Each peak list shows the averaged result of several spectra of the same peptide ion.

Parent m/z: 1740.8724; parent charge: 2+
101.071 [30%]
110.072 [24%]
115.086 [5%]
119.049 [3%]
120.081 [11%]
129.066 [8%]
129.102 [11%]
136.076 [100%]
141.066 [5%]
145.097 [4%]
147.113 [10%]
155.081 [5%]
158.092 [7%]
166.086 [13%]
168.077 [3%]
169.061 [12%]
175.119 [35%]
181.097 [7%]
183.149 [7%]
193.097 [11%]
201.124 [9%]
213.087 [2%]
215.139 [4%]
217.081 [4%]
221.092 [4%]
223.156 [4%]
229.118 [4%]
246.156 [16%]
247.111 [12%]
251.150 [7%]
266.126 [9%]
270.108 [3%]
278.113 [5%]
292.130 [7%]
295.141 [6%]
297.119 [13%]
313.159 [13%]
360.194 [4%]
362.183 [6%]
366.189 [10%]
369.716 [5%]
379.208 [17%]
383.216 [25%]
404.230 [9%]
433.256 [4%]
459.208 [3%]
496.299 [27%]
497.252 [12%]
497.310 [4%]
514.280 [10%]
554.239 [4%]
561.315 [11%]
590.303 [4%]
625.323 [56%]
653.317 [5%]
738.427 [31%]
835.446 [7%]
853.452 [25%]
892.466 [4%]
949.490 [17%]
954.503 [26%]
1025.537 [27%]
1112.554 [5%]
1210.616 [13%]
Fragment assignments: y1 +R = 175.119, y2 +A = 246.156, y3 +H = 383.216, y4 +I = 496.299, y6 +IE = 738.427, y7 +D = 853.452, y8 +T = 954.503, y9 +A = 1025.537, y11 +GQ = 1210.616, y1-17 = 158.092, y3-17 = 366.189, y7-18 = 835.446, internal GY-28 = 193.097, internal DI-28 = 201.124, internal TD = 217.081, internal GY = 221.092, internal IH-28 = 223.156, internal DI = 229.118, internal VM(+15.99) = 247.111, internal IH = 251.150, internal HQ = 266.126, internal GGY = 278.113, internal YQ = 292.130, internal VM(+15.99)I = 360.194, internal IHQ = 379.208, internal TDIE = 459.208, internal VM(+15.99)IH = 497.252, Imm-Q = 101.071, Imm-H = 110.072, Imm-F = 120.081, Imm-Y = 136.076, y4 M+1 = 497.310
Hits:
1. RFC(+57.02)LPNSRVM(+15.99)IHQPLGGYQGQATDIEIHAR | 85%
Formula: C150H238N48O44S2 | Calculated mass: 3479.7303 Da | Bond coverage: 9 of 29 | From protein: ATP-dependent Clp protease proteolytic subunit (clpP, P0A6G7) | Protein positions: 125-154 | Organism: Escherichia coli

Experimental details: Sample origin: Escherichia coli. For these spectra the fragmentation method was HCD.